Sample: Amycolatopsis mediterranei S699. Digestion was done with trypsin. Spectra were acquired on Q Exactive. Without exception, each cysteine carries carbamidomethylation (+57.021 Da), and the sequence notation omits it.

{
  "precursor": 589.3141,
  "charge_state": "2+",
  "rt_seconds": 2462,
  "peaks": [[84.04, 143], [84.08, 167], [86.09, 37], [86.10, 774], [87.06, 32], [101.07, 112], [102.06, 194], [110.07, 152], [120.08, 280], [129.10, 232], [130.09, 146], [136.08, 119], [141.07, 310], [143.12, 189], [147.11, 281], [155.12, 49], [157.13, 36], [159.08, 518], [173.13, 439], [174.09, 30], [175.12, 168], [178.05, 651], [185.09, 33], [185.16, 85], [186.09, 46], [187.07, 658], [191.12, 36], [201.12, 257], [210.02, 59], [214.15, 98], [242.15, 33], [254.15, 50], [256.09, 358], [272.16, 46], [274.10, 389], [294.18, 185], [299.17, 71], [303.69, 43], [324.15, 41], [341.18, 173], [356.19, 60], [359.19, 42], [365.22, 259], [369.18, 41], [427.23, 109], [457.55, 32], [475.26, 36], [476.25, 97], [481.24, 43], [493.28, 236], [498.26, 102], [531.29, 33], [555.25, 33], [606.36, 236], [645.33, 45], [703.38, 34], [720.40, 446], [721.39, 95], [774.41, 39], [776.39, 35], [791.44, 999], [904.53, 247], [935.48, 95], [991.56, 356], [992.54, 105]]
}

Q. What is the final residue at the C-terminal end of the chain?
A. Lysine (K)

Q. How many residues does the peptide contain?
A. A total of 11 residues.

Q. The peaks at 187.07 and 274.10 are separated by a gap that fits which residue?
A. The spacing of 87.03 matches serine (S), whose residue mass is 87.03.

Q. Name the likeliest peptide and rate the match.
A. GESLANLQAFK [confident, 99%]

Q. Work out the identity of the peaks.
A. y1 147.11; y2 294.18; y3 365.22; y4 493.28; y5 606.36; y6 720.40; y7 791.44; y8 904.53; y9 991.56; b2 187.07; b3 274.10; y1-18 129.10; y1-17 130.09; y4-18 475.26; y4-17 476.25; y6-17 703.38; y7-17 774.41; b3-18 256.09; b4-18 369.18; a2 159.08; int SL-28 173.13; int AN 186.09; int SL 201.12; int LQ-28 214.15; int LQ 242.15; int SLA-18 254.15; int SLA 272.16; int LAN 299.17; int NLQ 356.19; int ANLQ 427.23; E-18 immonium 84.04; K-17 immonium 84.08; L/I immonium 86.10; N immonium 87.06; Q immonium 101.07; E immonium 102.06; F immonium 120.08